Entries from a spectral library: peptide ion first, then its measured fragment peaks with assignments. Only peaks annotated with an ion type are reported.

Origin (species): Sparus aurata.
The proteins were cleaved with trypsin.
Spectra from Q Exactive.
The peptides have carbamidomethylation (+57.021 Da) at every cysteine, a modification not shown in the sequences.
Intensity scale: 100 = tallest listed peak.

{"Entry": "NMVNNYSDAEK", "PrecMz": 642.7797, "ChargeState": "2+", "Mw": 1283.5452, "mz": [104.05, 129.10, 130.09, 136.07, 147.11, 214.12, 218.09, 229.06, 229.09, 246.09, 258.14, 276.15, 328.13, 345.16, 347.19, 392.15, 462.22, 549.25, 712.31, 826.35, 923.37, 940.39, 1039.46], "y": [26, 29, 12, 23, 26, 7, 100, 13, 11, 76, 9, 10, 7, 38, 21, 8, 15, 32, 21, 21, 15, 67, 53], "assignment": ["imm M", "y1-18", "y1-17", "imm Y", "y1", "VN internal", "a2", "b2-17", "NN internal", "b2", "y2-18", "y2", "b3-17", "b3", "y3", "NNY internal", "y4", "y5", "y6", "y7", "y8-17", "y8", "y9"]}
Posterior probability: 0.99

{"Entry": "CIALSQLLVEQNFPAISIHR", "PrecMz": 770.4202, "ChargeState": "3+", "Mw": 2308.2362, "mz": [169.10, 175.12, 183.11, 185.13, 201.12, 216.10, 227.17, 243.11, 246.13, 274.12, 312.18, 329.18, 345.16, 397.24, 442.26, 458.24, 512.29, 625.38, 673.33, 696.41, 786.42, 793.46, 899.50, 940.53, 1054.58, 1165.61, 1182.63, 1294.65, 1311.68, 1410.74, 1523.83], "y": [8, 17, 7, 6, 7, 12, 5, 5, 97, 35, 10, 14, 37, 10, 8, 7, 22, 10, 8, 11, 15, 100, 6, 21, 24, 5, 16, 6, 27, 18, 9], "assignment": ["PA internal", "y1", "LS-18 internal", "IA internal", "LS internal", "SQ internal", "LL internal", "QN internal", "a2", "b2", "y2", "LSQ internal", "b3", "y7^2+", "LSQL internal", "b4", "y4", "y5", "b6", "y6", "b7", "y7", "b8", "y8", "y9", "y10-17", "y10", "y11-17", "y11", "y12", "y13"]}
Posterior probability: 0.99

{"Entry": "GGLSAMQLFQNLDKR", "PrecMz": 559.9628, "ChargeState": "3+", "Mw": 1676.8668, "mz": [120.08, 175.12, 228.13, 303.21, 572.81, 645.37, 646.84, 682.36, 725.88, 773.43, 920.49, 1033.58], "y": [100, 39, 24, 78, 22, 41, 25, 22, 35, 41, 76, 52], "assignment": ["imm F", "y1", "b3", "y2", "y9-17^2+", "y5", "y10^2+", "y11^2+", "y12^2+", "y6", "y7", "y8"]}
Posterior probability: 0.99